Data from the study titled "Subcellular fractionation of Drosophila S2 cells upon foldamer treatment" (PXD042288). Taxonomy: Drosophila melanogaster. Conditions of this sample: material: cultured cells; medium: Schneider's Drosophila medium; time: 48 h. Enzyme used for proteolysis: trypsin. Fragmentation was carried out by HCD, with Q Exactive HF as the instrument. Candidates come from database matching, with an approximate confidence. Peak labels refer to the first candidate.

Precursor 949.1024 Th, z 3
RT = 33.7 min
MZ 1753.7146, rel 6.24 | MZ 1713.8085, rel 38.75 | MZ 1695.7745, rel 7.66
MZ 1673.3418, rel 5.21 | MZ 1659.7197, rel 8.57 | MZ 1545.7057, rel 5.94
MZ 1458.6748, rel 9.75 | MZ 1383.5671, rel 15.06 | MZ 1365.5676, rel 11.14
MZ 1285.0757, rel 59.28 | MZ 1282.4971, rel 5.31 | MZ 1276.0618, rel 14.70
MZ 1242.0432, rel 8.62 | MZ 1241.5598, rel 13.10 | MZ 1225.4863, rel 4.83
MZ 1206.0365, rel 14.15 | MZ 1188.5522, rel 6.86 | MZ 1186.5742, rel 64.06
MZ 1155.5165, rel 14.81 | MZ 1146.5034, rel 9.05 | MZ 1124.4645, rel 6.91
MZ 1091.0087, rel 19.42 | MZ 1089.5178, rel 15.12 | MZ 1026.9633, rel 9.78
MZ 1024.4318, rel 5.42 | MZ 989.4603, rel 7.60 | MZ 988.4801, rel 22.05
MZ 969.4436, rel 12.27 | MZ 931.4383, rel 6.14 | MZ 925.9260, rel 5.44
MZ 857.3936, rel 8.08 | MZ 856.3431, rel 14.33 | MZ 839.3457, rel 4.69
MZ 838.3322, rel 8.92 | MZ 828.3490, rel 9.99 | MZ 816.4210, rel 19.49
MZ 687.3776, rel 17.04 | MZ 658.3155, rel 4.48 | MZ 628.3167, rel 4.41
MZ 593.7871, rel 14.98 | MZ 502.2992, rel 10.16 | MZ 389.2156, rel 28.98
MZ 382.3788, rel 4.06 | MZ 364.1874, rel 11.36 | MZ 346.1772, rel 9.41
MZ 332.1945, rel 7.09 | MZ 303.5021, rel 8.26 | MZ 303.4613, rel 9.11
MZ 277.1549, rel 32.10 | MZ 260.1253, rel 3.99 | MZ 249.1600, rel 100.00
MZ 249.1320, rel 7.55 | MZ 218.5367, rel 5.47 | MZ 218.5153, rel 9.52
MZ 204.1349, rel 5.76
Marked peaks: 204.1349 y2 +GK, 332.1945 y3 +Q, 389.2156 y4 +G, 502.2992 y5 +I, 687.3776 y7 +GQ, 816.4210 y8 +E, 931.4383 y9 +D, 988.4801 y10 +G, 1089.5178 y11 +T, 1186.5742 y12 +P, 593.7871 y12 2+, 1458.6748 y16, 1545.7057 y17 +S, 1713.8085 y19 +PA, 857.3936 y19 2+, 925.9260 y20 2+ +H, 969.4436 y21 2+ +S, 1026.9633 y22 2+ +D, 1091.0087 y24 2+ +GA, 1155.5165 y25 2+ +E, 1206.0365 y26 2+ +T, 1241.5598 y27 2+ +A, 1285.0757 y28 2+ +S, 277.1549 b2 +YI, 364.1874 b3 +S, 1659.7197 b18, 1695.7745 y19-H2O, 1146.5034 y25-H2O 2+, 1276.0618 y28-H2O 2+, 346.1772 b3-H2O, 249.1600 a2, 260.1253 internal SAT
Proposed peptide: YISATEGADSHPASGGGTPTGDEGQIGQGK
Reliability: 0.99
Chemical formula: C117H181N35O48
Calculated monoisotopic mass: 2844.2798 Da
Precursor mass error: +1.9 ppm
Matched intensity: 78%
Protein match: Synapse-associated protein of 47 kDa (Sap47, Q960T2)
Location: 169-198
Organism: Drosophila melanogaster
Measured neutral mass: 2844.285 Da
Residues the ladder does not order: Y1-I2, G7-A8, P12-A13, G15-T18, G24-Q25, G29-K30